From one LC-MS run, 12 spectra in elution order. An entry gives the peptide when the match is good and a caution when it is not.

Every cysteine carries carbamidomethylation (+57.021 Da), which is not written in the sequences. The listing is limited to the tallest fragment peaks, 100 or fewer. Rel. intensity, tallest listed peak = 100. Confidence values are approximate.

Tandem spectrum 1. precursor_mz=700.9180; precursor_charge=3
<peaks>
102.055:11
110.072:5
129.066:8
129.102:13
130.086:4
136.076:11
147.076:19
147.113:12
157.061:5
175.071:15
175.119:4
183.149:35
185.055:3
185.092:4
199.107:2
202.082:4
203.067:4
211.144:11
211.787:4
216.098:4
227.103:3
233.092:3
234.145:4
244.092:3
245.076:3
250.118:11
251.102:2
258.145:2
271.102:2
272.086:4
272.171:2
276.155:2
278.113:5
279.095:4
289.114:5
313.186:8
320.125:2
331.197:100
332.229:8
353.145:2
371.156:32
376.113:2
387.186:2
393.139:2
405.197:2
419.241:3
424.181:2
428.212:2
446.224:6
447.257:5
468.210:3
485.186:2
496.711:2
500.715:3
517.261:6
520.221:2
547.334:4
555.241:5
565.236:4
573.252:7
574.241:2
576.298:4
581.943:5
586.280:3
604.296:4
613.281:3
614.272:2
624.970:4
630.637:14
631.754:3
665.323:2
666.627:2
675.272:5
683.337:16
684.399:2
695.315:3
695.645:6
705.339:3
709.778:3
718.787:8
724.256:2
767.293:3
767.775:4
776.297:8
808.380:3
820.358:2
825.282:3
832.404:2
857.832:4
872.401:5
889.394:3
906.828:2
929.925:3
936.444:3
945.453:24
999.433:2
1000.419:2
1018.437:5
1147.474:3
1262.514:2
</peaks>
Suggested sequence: SSNYDSSDEES[Phospho]DEEDGKK (very likely)
Calculated monoisotopic mass: 2099.7328 Da | Bond coverage: 10 of 17 | Precursor neutral mass: 2099.732 Da
Ions assigned: 147.076 a_2; 175.071 b_2; 129.102 y_1-H2O; 147.113 y_1; 136.076 imm(Y); 102.055 imm(E); 332.229 y_3; 718.787 y_13-H3PO4(2+); 776.297 y_14-H3PO4(2+); 1018.437 y_9-H3PO4; 447.257 y_4; 675.272 y_12-H3PO4(2+); 157.061 b_2-H2O; 289.114 b_3; 130.086 y_1-NH3; 857.832 y_15-H3PO4(2+); 767.775 y_13(2+); 576.298 y_5; 272.086 b_3-NH3; 825.282 y_14(2+); 631.754 y_11-H3PO4(2+); 1147.474 y_10-H3PO4; 705.339 y_6; 889.394 y_8-H3PO4; 906.828 y_15(2+); 393.139 int. NYD; 724.256 y_12(2+); 271.102 b_3-H2O; 574.241 y_10-H3PO4(2+); 485.186 y_8-H2O(2+)

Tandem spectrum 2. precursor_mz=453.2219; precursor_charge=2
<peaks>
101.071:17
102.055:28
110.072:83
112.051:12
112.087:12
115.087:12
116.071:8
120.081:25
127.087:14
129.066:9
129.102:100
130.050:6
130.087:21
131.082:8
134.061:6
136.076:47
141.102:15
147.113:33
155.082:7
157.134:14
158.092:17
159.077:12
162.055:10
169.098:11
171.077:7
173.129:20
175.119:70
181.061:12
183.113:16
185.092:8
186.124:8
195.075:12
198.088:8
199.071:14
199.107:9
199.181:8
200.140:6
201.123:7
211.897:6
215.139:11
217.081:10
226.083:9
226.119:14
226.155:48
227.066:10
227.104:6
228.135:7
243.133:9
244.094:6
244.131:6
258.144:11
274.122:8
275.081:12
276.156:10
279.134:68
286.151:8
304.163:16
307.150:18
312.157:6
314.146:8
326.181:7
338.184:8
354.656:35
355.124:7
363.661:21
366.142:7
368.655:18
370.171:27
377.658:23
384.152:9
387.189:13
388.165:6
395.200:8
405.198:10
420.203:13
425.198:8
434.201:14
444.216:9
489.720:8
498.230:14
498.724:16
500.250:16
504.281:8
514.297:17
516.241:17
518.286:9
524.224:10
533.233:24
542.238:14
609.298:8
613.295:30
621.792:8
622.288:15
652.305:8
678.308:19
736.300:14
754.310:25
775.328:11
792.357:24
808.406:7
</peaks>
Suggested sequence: INCLEEK (very likely)
Calculated monoisotopic mass: 904.4324 Da | Bond coverage: 6 of 6 | Precursor neutral mass: 904.429 Da
Ions assigned: 129.102 y_1-H2O; 147.113 y_1; 102.055 imm(E); 792.357 y_6; 130.087 y_1-NH3; 678.308 y_5; 387.189 y_3-H2O; 258.144 y_2-H2O; 775.328 y_6-NH3; 405.198 y_3; 276.156 y_2; 518.286 y_4; 444.216 precursor-H2O(2+); 228.135 b_2; 388.165 b_3; 200.140 a_2

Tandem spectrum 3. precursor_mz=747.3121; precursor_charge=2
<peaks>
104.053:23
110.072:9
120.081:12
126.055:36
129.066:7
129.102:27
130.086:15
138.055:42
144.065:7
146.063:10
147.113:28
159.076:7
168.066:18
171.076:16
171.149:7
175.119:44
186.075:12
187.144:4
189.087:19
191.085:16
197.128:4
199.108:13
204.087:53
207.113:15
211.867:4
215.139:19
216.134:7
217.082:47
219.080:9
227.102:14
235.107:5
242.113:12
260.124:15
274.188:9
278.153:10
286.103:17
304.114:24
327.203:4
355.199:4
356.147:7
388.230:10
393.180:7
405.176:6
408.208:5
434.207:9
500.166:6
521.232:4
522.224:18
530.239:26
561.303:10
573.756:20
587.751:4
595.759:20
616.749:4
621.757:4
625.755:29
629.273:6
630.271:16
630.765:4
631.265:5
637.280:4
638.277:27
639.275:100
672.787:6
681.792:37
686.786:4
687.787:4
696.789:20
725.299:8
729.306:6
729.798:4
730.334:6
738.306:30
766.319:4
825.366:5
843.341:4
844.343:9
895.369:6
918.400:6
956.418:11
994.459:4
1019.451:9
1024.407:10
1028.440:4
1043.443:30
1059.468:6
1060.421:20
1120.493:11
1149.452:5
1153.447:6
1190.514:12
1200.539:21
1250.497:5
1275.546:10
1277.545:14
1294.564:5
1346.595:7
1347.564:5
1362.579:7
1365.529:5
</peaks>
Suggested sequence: ELPEEEENDSSSK via the M+1 peak (very likely)
Calculated monoisotopic mass: 1491.6213 Da | Bond coverage: 8 of 12 | Precursor neutral mass: 1492.610 Da (M+1 peak)
Ions assigned: 738.306 precursor-NH3(2+); 625.755 y_11(2+); 147.113 y_1; 129.102 y_1-H2O; 638.277 y_6 iso1; 215.139 a_2; 130.086 y_1-NH3; 1024.407 y_9; 216.134 y_2-H2O; 895.369 y_8; 1153.447 y_10; 1250.497 y_11; 408.208 y_4; 616.749 y_11-H2O(2+); 637.280 y_6; 766.319 y_7

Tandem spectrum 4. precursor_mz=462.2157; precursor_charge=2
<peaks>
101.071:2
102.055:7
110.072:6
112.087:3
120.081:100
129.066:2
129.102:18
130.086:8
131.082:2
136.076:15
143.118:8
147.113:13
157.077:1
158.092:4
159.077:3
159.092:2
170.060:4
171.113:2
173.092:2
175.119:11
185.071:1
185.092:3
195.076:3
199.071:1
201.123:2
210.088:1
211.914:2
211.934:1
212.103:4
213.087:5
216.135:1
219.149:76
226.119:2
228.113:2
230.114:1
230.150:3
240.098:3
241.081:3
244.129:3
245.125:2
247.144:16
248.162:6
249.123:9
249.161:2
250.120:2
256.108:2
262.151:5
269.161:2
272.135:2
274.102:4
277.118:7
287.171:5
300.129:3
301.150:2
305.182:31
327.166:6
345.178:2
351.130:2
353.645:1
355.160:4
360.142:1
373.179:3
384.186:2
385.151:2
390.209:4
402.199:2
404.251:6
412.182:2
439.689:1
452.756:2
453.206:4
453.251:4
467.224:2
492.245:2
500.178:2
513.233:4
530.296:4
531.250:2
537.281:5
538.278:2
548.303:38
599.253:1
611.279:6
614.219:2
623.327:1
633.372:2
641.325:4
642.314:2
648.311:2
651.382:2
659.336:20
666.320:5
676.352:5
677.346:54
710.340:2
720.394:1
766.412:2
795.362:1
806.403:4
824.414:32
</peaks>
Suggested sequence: QEEFQSR (very likely)
Calculated monoisotopic mass: 922.4145 Da | Bond coverage: 6 of 6 | Precursor neutral mass: 922.417 Da
Ions assigned: 120.081 imm(F); 175.119 y_1; 102.055 imm(E); 262.151 y_2; 666.320 y_5; 537.281 y_4; 453.206 precursor-H2O(2+); 158.092 y_1-NH3; 390.209 y_3; 241.081 b_2-NH3; 373.179 y_3-NH3; 240.098 b_2-H2O; 112.087 imm(R-NH3); 245.125 y_2-NH3; 648.311 y_5-H2O; 101.071 a_1; 795.362 y_6; 230.114 a_2

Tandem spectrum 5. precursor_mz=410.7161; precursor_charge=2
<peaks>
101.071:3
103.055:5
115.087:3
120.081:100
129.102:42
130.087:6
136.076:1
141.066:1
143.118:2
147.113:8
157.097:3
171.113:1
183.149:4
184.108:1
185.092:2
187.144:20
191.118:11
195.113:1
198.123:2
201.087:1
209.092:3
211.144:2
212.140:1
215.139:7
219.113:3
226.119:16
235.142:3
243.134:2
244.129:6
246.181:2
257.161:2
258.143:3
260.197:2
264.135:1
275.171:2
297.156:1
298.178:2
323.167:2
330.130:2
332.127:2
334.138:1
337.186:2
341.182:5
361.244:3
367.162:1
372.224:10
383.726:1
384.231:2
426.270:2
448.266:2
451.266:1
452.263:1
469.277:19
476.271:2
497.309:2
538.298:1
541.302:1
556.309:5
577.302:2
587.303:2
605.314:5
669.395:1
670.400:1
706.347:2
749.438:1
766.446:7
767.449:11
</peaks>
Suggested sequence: LEEAMVK via the M+1 peak (likely)
Precursor neutral mass: 819.418 Da (M+1 peak)
Ions assigned: 129.102 y_1-H2O; 147.113 y_1; 215.139 a_2; 130.087 y_1-NH3; 577.302 y_5; 706.347 y_6; 246.181 y_2; 243.134 b_2

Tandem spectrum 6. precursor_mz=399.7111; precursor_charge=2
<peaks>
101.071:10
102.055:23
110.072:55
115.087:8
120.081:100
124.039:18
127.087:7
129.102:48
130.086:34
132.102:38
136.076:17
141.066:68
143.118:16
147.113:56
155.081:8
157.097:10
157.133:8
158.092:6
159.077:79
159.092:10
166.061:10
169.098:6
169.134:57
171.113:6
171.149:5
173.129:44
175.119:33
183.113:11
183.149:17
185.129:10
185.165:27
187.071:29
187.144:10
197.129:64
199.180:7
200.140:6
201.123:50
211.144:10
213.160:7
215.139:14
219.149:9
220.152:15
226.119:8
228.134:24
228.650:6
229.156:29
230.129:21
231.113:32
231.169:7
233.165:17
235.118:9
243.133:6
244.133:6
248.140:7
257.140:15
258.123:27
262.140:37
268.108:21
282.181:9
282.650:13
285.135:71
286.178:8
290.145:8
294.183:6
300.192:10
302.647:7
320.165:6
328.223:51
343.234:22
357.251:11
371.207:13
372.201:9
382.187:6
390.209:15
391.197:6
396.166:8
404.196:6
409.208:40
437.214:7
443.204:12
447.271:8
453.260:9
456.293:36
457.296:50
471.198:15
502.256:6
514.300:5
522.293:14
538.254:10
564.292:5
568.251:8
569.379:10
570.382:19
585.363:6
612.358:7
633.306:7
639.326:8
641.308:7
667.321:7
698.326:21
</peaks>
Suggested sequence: GEFHPVL (toss-up)
Precursor neutral mass: 797.408 Da
Ions assigned: 120.081 imm(F); 159.077 a_2; 110.072 imm(H); 328.223 y_3; 132.102 y_1; 187.071 b_2; 102.055 imm(E); 471.198 b_4; 443.204 a_4; 568.251 b_5; 639.326 a_6; 447.271 y_4-H2O; 667.321 b_6; 231.169 y_2; 213.160 y_2-H2O; 382.187 int. FHP; 391.197 precursor-NH3(2+)

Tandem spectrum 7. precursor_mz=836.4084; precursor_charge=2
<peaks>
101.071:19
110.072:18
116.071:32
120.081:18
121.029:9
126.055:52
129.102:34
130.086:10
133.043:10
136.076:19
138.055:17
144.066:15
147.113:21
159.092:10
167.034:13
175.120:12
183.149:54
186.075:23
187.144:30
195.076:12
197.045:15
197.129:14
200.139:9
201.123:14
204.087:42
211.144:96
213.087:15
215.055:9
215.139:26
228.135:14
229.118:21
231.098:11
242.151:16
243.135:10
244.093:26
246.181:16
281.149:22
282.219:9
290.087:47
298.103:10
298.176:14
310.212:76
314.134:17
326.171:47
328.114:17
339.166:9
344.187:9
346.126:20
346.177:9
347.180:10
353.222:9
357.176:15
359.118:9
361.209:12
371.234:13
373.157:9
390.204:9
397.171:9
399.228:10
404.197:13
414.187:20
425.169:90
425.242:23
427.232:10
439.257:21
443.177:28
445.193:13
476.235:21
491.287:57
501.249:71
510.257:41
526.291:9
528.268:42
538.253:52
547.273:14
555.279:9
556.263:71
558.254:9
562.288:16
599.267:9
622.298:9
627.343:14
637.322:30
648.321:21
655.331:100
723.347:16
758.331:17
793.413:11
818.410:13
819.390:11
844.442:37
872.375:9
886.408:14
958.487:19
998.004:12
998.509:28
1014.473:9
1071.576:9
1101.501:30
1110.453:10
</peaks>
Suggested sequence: TIDQLSQYTSTVCR (likely)
Precursor neutral mass: 1670.802 Da
Ions assigned: 187.144 a_2; 1101.501 y_9; 215.139 b_2; 101.071 imm(Q); 136.076 imm(Y); 723.347 y_6; 886.408 y_7; 197.129 b_2-H2O; 175.120 y_1; 133.043 imm(C(cam)); 1014.473 y_8; 622.298 y_5

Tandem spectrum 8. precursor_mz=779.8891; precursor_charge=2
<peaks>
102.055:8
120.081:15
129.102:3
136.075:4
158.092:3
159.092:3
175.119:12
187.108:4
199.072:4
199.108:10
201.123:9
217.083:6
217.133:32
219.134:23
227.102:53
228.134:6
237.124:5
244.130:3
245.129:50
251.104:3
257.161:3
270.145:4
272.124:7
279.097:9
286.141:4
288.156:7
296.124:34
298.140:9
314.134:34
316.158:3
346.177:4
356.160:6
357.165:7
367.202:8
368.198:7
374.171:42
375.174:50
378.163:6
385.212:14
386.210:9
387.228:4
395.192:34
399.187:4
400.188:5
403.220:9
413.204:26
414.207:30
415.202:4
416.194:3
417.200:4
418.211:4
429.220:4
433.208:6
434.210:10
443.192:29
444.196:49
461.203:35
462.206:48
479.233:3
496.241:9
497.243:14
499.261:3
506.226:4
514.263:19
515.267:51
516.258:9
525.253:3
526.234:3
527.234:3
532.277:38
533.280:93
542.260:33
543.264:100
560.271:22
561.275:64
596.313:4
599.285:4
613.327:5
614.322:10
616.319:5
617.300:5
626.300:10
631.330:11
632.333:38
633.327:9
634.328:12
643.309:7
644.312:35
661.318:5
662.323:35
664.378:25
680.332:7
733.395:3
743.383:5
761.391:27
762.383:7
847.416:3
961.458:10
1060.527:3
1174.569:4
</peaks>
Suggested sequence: VGDLNVNVDDETLR (likely)
Precursor neutral mass: 1557.764 Da
Ions assigned: 385.212 b_4; 175.119 y_1; 961.458 y_8; 633.327 y_5; 102.055 imm(E); 367.202 b_4-H2O; 272.124 b_3; 1174.569 y_10; 415.202 y_7-H2O(2+); 1060.527 y_9; 847.416 y_7; 129.102 a_2; 244.130 a_3; 158.092 y_1-NH3

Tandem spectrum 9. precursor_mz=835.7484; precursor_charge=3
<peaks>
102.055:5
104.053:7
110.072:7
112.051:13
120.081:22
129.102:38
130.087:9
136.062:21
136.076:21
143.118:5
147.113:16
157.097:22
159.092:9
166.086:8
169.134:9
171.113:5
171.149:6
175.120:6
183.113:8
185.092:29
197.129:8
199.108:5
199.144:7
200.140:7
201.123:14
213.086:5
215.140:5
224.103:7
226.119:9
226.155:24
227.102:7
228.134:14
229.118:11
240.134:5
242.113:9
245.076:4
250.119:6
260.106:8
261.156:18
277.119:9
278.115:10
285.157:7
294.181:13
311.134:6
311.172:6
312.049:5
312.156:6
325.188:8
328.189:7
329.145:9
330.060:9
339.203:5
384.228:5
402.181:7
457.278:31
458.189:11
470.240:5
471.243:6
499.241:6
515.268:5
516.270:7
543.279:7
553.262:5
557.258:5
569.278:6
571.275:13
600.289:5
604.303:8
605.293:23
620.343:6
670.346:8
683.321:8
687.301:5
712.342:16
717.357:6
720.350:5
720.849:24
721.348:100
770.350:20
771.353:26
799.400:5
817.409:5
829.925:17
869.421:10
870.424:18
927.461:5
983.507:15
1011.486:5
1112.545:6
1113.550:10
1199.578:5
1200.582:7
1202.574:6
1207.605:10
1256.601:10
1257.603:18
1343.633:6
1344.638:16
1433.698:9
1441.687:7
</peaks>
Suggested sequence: VGINYNADPKPEPVDEFYPVNK (very likely)
Calculated monoisotopic mass: 2504.2224 Da | Bond coverage: 10 of 21 | Precursor neutral mass: 2504.223 Da
Ions assigned: 129.102 a_2; 457.278 y_4; 120.081 imm(F); 157.097 b_2; 136.076 imm(Y); 261.156 y_2; 829.925 y_14(2+); 147.113 y_1; 1207.605 y_10; 1433.698 y_12; 130.087 y_1-NH3; 604.303 y_10(2+); 285.157 int. GIN; 312.156 int. PVD; 620.343 y_5; 717.357 y_12(2+); 311.172 int. PVN; 102.055 imm(E); 1011.486 y_8; 384.228 b_4

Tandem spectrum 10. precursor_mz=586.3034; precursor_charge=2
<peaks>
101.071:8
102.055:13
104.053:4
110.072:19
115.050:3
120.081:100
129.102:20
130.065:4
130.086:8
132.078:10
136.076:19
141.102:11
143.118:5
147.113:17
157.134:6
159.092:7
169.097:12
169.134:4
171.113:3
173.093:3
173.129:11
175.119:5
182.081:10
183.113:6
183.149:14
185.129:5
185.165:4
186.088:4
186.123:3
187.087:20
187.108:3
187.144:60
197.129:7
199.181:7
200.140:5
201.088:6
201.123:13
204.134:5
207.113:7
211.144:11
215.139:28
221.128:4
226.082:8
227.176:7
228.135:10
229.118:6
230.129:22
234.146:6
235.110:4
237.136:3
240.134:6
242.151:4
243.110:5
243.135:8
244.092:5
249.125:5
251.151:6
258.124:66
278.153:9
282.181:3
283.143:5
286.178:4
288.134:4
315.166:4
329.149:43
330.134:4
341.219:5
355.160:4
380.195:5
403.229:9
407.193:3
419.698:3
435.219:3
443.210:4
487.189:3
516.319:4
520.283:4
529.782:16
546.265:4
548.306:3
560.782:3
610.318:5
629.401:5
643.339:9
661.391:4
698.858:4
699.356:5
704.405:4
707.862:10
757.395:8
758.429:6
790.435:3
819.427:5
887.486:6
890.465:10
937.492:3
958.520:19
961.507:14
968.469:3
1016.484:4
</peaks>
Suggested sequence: FSFELLNSSK (very likely)
Calculated monoisotopic mass: 1170.5921 Da | Bond coverage: 7 of 9 | Precursor neutral mass: 1170.592 Da
Ions assigned: 120.081 imm(F); 129.102 y_1-H2O; 147.113 y_1; 102.055 imm(E); 130.086 y_1-NH3; 207.113 a_2; 234.146 y_2; 235.110 b_2; 661.391 y_6; 435.219 y_4; 790.435 y_7; 548.306 y_5; 937.492 y_8

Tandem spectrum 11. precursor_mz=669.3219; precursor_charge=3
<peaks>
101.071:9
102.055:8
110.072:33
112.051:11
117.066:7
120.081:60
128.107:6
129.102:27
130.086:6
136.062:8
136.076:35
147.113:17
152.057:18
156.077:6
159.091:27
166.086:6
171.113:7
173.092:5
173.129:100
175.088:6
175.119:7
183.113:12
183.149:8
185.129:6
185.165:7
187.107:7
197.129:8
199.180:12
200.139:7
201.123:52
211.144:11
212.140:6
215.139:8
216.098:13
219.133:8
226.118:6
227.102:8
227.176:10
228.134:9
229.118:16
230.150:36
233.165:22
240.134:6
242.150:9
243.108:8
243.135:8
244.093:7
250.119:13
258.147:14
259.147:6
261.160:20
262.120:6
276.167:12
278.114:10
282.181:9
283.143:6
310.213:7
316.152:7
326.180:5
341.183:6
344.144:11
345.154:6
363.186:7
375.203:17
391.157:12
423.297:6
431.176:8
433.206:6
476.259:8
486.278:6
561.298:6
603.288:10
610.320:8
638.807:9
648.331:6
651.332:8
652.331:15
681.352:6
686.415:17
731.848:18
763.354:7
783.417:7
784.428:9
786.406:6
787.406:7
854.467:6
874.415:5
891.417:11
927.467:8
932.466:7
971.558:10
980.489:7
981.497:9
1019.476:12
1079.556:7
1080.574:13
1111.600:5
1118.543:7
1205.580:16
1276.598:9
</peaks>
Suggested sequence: SLDDIWASVQQDEESRK (near certain)
Calculated monoisotopic mass: 2004.9389 Da | Bond coverage: 12 of 16 | Precursor neutral mass: 2004.944 Da
Ions assigned: 173.129 a_2; 201.123 b_2; 159.091 imm(W); 129.102 y_1-H2O; 731.848 y_12(2+); 147.113 y_1; 1205.580 y_10; 183.113 b_2-H2O; 1019.476 y_8; 344.144 int. LDD; 891.417 y_7; 603.288 y_10(2+); 638.807 y_11(2+); 101.071 imm(Q); 1276.598 y_11; 431.176 b_4; 102.055 imm(E); 763.354 y_6; 1118.543 y_9; 316.152 b_3; 345.154 int. WAS; 130.086 y_1-NH3; 648.331 y_5

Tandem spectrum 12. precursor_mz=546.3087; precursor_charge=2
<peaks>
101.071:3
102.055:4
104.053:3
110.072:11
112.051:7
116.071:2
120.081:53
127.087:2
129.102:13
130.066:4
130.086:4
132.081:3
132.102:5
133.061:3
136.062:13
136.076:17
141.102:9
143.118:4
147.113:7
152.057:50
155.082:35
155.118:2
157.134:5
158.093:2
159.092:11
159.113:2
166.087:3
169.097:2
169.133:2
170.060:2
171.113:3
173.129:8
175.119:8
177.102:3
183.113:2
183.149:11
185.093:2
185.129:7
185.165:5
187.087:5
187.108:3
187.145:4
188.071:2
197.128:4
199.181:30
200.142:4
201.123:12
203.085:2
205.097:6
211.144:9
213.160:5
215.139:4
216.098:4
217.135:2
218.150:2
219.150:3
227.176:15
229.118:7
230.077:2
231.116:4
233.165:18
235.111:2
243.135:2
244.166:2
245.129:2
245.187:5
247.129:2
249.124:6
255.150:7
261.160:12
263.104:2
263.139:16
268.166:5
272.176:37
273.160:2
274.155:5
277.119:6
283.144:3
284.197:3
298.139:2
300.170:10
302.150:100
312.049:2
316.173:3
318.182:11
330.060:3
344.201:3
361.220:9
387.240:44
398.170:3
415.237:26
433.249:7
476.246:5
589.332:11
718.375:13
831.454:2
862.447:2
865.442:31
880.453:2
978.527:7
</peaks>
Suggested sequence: ILFELDSVR (very likely)
Calculated monoisotopic mass: 1090.6023 Da | Bond coverage: 7 of 8 | Precursor neutral mass: 1090.603 Da
Ions assigned: 120.081 imm(F); 865.442 y_7; 199.181 a_2; 227.176 b_2; 718.375 y_6; 589.332 y_5; 361.220 y_3; 175.119 y_1; 978.527 y_8; 476.246 y_4; 102.055 imm(E); 158.093 y_1-NH3

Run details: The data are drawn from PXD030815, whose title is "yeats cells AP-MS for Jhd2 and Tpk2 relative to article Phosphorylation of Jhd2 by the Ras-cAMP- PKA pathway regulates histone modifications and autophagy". In terms of species, the sample is from Saccharomyces cerevisiae. The peptides come from proteins digested with trypsin. The fragmentation method was HCD, and the measurements were made on Q Exactive HF.